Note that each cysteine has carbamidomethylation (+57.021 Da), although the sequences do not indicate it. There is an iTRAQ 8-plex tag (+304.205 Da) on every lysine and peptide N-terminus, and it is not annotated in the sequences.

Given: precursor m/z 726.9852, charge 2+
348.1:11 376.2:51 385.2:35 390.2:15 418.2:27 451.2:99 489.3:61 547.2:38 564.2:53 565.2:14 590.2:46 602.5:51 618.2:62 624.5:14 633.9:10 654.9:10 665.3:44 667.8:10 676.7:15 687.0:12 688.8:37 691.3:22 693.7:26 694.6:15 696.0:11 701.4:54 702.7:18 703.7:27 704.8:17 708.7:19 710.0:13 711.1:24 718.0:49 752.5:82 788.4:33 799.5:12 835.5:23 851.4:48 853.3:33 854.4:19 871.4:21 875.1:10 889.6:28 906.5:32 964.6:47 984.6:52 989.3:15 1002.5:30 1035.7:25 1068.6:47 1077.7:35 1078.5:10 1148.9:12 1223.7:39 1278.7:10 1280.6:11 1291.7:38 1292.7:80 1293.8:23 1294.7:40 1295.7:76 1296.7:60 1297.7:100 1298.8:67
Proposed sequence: AILVSTLK, 0.99
PTMs: only the fixed ones
Elemental formula: C53[13C]14H121N15[15N]2O17
Bond coverage: 7 of 7
Precursor neutral mass: 1451.956 Da
Stretches of unproven order: none
Identified fragments: 348.1 a1+, 376.2 b1+, 451.2 y1+, 489.3 b2+, 564.2 y2+, 565.2 y2+ 13C, 602.5 b3+, 665.3 y3+, 701.4 b4+, 718.0 prec-H2O++, 752.5 y4+, 788.4 b5+, 851.4 y5+, 871.4 b6-H2O+, 889.6 b6+, 964.6 y6+, 984.6 b7-H2O+, 1002.5 b7+, 1077.7 y7+

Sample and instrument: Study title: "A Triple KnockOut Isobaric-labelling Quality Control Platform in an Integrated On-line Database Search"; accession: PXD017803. Taxon: Saccharomyces cerevisiae. The digesting enzyme was trypsin. Fragmentation mode: CID. Low-resolution MS/MS; allow 0.5 m/z on fragment masses.